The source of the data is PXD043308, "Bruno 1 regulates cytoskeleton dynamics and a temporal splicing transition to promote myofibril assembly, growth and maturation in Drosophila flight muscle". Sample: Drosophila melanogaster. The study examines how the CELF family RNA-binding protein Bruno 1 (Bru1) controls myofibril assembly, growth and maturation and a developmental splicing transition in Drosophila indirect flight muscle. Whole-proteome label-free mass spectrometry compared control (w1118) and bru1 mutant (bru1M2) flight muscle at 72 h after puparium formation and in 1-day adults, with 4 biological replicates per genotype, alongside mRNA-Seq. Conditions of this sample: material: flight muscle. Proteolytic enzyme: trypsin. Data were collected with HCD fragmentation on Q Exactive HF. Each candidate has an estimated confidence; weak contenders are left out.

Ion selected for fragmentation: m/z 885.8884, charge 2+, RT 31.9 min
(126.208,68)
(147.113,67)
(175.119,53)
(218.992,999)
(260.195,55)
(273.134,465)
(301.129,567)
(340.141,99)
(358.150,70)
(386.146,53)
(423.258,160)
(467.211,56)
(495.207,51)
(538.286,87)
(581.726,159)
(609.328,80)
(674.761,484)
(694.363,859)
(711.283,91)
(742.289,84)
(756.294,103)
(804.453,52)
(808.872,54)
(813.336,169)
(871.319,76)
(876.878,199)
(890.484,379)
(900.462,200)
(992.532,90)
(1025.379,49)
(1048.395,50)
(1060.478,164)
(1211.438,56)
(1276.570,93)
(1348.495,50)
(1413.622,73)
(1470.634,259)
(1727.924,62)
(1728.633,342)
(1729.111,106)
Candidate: HYGHTDC(cam)PGHADYIK
Match probability: 0.99
Formula: C77H107N23O24S | Theoretical neutral mass: 1769.7580 Da | Intensity explained: 52% | Bond coverage: 11 of 14 | Residues the ladder does not order: H1-Y2, T5-D6, P8-G9
Assignments:
y1 147.113
y2 260.195
a2 273.134
b2 301.129
b3-H2O 340.141
b3 358.150
y3 423.258
a4 467.211
b4 495.207
y4 538.286
b10^2 581.726
y5 609.328
b12^2 674.761
b6 711.283
b13^2 756.294
b7 871.319
p-H2O^2 876.878
y8 900.462
b9 1025.379
y9 1060.478
y11 1276.570
b12 1348.495
y12 1413.622
y13 1470.634